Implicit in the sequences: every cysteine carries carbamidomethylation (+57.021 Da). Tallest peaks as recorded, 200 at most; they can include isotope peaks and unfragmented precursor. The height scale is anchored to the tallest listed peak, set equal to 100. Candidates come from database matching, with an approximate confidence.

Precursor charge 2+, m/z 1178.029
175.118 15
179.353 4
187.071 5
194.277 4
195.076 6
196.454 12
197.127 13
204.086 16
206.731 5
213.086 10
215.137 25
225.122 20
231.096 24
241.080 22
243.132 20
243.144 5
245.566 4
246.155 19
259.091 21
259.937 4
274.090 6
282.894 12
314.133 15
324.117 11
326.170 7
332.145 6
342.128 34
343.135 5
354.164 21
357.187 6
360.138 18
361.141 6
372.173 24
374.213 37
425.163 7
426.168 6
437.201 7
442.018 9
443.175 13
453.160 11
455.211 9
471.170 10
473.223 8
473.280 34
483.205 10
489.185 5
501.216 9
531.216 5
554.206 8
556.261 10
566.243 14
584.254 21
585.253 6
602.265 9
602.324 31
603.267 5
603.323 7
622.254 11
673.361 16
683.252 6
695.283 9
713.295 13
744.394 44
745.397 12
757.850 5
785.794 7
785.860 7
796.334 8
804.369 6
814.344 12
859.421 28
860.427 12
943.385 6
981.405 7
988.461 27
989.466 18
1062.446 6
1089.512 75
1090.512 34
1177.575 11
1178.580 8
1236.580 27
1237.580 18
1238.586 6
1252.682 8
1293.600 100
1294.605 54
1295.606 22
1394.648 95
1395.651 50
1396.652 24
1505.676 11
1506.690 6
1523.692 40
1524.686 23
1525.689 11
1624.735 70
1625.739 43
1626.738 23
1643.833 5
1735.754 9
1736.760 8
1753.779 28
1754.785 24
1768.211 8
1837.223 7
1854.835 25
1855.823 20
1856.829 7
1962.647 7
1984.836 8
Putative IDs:
  ELEETETETGFTEDAAEVQAR, 99%
Theoretical neutral mass: 2354.0398 Da; Bonds covered: 19 of 20; Precursor neutral mass: 2354.043 Da
Fragment matches: 175.12 is y1; 246.16 is y2; 374.21 is y3; 473.28 is y4; 602.32 is y5; 673.36 is y6; 744.39 is y7; 859.42 is y8; 988.46 is y9; 1089.51 is y10; 1236.58 is y11; 1293.60 is y12; 1394.65 is y13; 1523.69 is y14; 1624.74 is y15; 1753.78 is y16; 1854.84 is y17; 243.13 is b2; 372.17 is b3; 501.22 is b4; 602.27 is b5; 1062.45 is b9; 357.19 is y3-NH3; 1505.68 is y14-H2O; 1735.75 is y16-H2O; 225.12 is b2-H2O; 354.16 is b3-H2O; 483.21 is b4-H2O; 584.25 is b5-H2O; 713.30 is b6-H2O; 814.34 is b7-H2O; 943.39 is b8-H2O; 215.14 is a2; 473.22 is a4; 187.07 is internal DA; 213.09 is internal ET-H2O; 231.10 is internal ET; 241.08 is internal EE-H2O; 259.09 is internal EE; 314.13 is internal TET-H2O; 332.15 is internal TET; 342.13 is internal EET-H2O; 360.14 is internal EET; 343.14 is internal EET-H2O isotope; 361.14 is internal EET isotope; 585.25 is b5-H2O isotope; 603.27 is b5 isotope; 603.32 is y5 isotope; 745.40 is y7 isotope; 860.43 is y8 isotope; 989.47 is y9 isotope; 1090.51 is y10 isotope; 1237.58 is y11 isotope; 1238.59 is y11 2nd isotope; 1294.61 is y12 isotope; 1295.61 is y12 2nd isotope; 1395.65 is y13 isotope; 1396.65 is y13 2nd isotope; 1506.69 is y14-H2O isotope; 1524.69 is y14 isotope; 1525.69 is y14 2nd isotope; 1625.74 is y15 isotope; 1626.74 is y15 2nd isotope; 1736.76 is y16-H2O isotope; 1754.79 is y16 isotope

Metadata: The sample derives from Sparus aurata. The sample: material: skin mucus; treatment: hypoxia. Digestion of the proteins employed trypsin. Spectrometer: Q Exactive.